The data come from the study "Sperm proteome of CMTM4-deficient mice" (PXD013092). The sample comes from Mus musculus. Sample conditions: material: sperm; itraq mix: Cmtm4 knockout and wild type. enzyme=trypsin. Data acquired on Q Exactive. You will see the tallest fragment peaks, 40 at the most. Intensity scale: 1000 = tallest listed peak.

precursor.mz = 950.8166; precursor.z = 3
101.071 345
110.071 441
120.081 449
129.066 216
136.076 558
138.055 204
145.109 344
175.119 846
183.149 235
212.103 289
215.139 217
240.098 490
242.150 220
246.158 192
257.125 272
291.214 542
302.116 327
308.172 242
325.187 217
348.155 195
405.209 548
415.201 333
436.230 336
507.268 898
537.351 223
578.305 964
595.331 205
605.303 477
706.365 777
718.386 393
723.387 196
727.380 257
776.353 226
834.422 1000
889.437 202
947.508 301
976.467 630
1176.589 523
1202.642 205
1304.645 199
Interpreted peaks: immonium Q = 101.07, immonium Y = 136.08, whole tag = 145.11, y1+ = 175.12, int(TL) = 215.14, int(QL) = 242.15, int(QQ) = 257.13, b1+ = 308.17, y3+ = 405.21, b2+ = 436.23, b3+ = 507.27, b4+ = 578.31, b5+ = 706.37, y6+ = 776.35, b6+ = 834.42, y7+ = 889.44, b7+ = 947.51, y8+ = 976.47, y10+ = 1176.59, y11+ = 1304.65
Peptide call: (itraq4)-YQAAQQLQTLEQQSISLQQDTER, 99%
Modified residues: an iTRAQ 4-plex tag on the N-terminus; Theoretical neutral mass: 2849.4277 Da; Mass error: +0.1 ppm; Share of listed intensity explained: 61%; Backbone bonds with an ion: 14 of 22